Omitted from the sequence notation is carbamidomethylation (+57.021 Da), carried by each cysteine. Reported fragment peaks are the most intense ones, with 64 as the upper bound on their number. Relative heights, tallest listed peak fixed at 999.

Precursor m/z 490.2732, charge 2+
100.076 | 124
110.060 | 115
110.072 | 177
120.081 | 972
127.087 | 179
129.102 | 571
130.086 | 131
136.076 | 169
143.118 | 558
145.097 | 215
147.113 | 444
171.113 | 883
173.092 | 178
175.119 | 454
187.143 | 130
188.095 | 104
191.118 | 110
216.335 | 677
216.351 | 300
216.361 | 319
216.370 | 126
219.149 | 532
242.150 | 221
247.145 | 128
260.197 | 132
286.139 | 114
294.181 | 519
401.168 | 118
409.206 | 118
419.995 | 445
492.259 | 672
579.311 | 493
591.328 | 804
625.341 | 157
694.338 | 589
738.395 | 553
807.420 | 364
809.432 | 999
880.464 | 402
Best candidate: VAAFVVSMR
Est. probability: 99%
Chemical formula: C44H74N12O11S
Monoisotopic mass: 978.5321 Da
Mass error: -0.2 ppm
Intensity explained: 50%
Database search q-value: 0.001
Measured neutral mass: 978.532 Da
Order not fixed by the main ion series: V6-M8
Ion assignments:
| m/z | ion |
|---|---|
| 120.081 | F immonium |
| 143.118 | a2 |
| 171.113 | b2 |
| 175.119 | y1 |
| 219.149 | int(FV-28) |
| 242.150 | b3 |
| 247.145 | int(FV) |
| 492.259 | y4 |
| 591.328 | y5 |
| 738.395 | y6 |
| 809.432 | y7 |
| 880.464 | y8 |

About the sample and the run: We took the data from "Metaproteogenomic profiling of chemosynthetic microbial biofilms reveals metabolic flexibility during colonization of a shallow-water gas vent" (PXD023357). Sample details: organism: microbial mat metagenome (Epsilon- and Gammaproteobacteria); material: filamentous microbial biofilm; setting: shallow-water marine gas vent, about 3 m depth; extract: total protein, Laemmli buffer and urea, in-gel trypsin digest; method: label-free nanoLC-MS/MS, C18, Q Exactive HF, data-dependent acquisition. Digestion was done with trypsin.